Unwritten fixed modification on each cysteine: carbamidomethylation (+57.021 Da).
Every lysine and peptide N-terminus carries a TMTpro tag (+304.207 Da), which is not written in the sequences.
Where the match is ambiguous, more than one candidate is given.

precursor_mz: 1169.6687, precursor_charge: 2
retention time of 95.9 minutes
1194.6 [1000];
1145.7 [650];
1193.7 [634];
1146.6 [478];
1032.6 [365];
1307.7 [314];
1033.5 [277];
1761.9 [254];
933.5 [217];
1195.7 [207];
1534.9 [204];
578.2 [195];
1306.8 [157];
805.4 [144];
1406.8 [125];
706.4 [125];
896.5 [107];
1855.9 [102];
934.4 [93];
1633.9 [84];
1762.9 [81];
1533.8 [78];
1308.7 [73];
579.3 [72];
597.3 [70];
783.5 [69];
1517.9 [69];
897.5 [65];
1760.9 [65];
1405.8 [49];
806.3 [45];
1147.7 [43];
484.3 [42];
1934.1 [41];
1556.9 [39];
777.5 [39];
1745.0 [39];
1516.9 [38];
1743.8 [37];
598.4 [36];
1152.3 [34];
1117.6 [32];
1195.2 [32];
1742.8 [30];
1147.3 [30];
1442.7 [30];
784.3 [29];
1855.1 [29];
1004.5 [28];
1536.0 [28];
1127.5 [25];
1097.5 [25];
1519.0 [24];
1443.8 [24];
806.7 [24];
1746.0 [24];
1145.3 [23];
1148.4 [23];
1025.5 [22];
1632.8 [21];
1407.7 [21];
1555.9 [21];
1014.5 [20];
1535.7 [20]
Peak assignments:
b8 1145.7
y11 1193.7
b8 iso1 1146.6
b7 1032.6
b7 iso1 1033.5
b6 933.5
b3 578.2
y12 1306.8
b5 805.4
b4 706.4
y8 896.5
b6 iso1 934.4
y14 1533.8
y7 783.5
y8 iso1 897.5
y16 1760.9
y13 1405.8
b5 iso1 806.3
y4 484.3
b16-18 1934.1
a5 777.5
y14-17 1516.9
a8 1117.6
b11 1442.7
y7 iso1 784.3
b15 1855.1
a7 1004.5
b8-18 1127.5
b11 iso1 1443.8
y9 1025.5
b12 1555.9
b7-18 1014.5
Candidate: TGDQVQVIPAELGELPVLR
Certainty: confident, 99%
Also possible: none in contention
PTMs: only the fixed ones
Chemical formula: C98[13C]7H177N25[15N]2O32
Calculated monoisotopic mass: 2337.3229 Da
Mass error: -0.0 ppm
Matched intensity: 57%
Bond coverage: 10 of 18
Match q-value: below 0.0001
From protein: cAMP-binding proteins-catabolite gene activator and regulatory subunit of cAMP-dependent protein kinase (KY5_5379, A0A291QFU9)
Residues: 78-96
Order not fixed by the main ion series: T1-D3, P9-A10, G13-L15, P16-R19

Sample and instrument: The sample derives from Streptomyces formicae. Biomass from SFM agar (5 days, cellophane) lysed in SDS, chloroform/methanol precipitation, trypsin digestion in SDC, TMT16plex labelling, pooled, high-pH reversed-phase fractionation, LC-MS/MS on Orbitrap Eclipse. Sample conditions: material: whole-cell biomass; medium: SFM agar; time: 5 days growth. Digest: trypsin. Precursors were fragmented using CID; instrument: Orbitrap Eclipse. Low-resolution MS/MS; allow 0.5 m/z on fragment masses.